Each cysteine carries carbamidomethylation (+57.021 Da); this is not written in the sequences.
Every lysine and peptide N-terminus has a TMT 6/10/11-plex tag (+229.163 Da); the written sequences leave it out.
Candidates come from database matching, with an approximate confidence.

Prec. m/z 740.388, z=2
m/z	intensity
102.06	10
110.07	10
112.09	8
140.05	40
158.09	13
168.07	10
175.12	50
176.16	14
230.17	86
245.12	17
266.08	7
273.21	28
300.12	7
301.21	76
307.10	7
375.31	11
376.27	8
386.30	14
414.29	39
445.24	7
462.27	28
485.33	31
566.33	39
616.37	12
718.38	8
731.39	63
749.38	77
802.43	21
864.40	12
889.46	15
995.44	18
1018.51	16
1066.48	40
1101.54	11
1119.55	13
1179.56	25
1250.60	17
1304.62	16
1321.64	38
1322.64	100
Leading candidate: AIAMDASETVSR
ID confidence: confident
Molecular formula: C58[13C]4H107N16[15N]O22S; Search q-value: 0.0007; Protein match: Uncharacterized protein (NEMVEDRAFT_v1g207295, A7S5X4); Residues: 516-527; Taxon: Nematostella vectensis; Precursor neutral mass: 1478.761 Da; Residues whose order the peaks leave open: V10-S11
Fragment assignments:
mz,ion
175.12,y1 +R
462.27,y4 +TVS
749.38,y7 +ASE
864.40,y8 +D
995.44,y9 +M
1066.48,y10 +A
1179.56,y11 +I
301.21,b1 +A
414.29,b2 +I
485.33,b3 +A
616.37,b4 +M
731.39,b5 +D
802.43,b6 +A
889.46,b7 +S
1018.51,b8 +E
1119.55,b9 +T
158.09,y1-NH3
245.12,y2-NH3
445.24,y4-NH3
1101.54,b9-H2O
273.21,a1
386.30,a2
102.06,imm. E
112.09,imm. R-NH3
230.17,tag ion

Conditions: Organism(s): Nematostella vectensis. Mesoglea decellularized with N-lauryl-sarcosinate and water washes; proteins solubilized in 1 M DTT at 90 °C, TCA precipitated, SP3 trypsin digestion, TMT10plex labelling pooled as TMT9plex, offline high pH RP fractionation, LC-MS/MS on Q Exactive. Sample details: material: decellularized mesoglea (extracellular matrix). The proteins underwent trypsin digestion. Instrument of acquisition: Q Exactive.